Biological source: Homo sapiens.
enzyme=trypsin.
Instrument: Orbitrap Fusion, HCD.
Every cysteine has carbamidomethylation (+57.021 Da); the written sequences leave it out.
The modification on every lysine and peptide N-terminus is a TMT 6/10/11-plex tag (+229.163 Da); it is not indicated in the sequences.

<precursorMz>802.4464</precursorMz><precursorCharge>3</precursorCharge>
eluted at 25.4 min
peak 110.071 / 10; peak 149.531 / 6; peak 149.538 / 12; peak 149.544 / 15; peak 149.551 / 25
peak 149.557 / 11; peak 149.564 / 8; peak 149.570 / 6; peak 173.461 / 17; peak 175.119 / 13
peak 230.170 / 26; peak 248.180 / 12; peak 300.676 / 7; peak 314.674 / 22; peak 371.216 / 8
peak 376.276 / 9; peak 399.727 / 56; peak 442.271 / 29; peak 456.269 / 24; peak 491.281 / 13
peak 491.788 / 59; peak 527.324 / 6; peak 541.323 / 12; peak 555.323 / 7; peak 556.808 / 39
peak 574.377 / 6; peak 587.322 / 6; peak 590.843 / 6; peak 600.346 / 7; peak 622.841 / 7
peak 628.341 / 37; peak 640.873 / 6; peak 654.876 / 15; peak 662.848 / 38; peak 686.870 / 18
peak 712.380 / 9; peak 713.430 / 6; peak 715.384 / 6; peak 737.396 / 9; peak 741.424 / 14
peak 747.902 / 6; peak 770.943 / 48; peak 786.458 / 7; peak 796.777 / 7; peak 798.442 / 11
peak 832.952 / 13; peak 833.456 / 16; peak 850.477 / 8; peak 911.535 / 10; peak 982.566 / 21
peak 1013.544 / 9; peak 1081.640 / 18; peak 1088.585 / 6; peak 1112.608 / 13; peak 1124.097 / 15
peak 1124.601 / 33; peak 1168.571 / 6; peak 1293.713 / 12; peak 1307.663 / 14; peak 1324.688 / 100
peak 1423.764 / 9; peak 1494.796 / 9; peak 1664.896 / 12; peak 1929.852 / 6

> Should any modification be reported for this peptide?
The answer is no.

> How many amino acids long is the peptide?
Its length is 18 residues.

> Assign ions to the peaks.
175.119 (y1), 850.477 (y5), 1013.544 (y6), 1112.608 (y7), 556.808 (y7^2), 1324.688 (y9), 662.848 (y9^2), 1423.764 (y10), 712.380 (y10^2), 1494.796 (y11), 747.902 (y11^2), 1664.896 (y13), 832.952 (y13^2), 491.281 (b3), 628.341 (b4), 314.674 (b4^2), 741.424 (b5), 371.216 (b5^2), 798.442 (b6), 399.727 (b6^2), 911.535 (b7), 456.269 (b7^2), 982.566 (b8), 491.788 (b8^2), 1081.640 (b9), 541.323 (b9^2), 1293.713 (b11), 833.456 (y5-NH3), 1307.663 (y9-NH3), 600.346 (a4), 713.430 (a5), 110.071 (imm. H), 230.170 (tag ion)

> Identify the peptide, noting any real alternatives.
GFGHIGIAVPDVYSACKR (99%)

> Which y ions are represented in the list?
y1, y5, y6, y7, y9, y10, y11 and y13.

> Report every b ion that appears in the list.
b3, b4, b5, b6, b7, b8, b9 and b11.

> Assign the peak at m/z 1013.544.
The ion y6 gives the peak at m/z 1013.544; it corresponds to the last 6 residues (YSACKR), charge 1+.

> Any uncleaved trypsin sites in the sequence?
1 in total, after K17.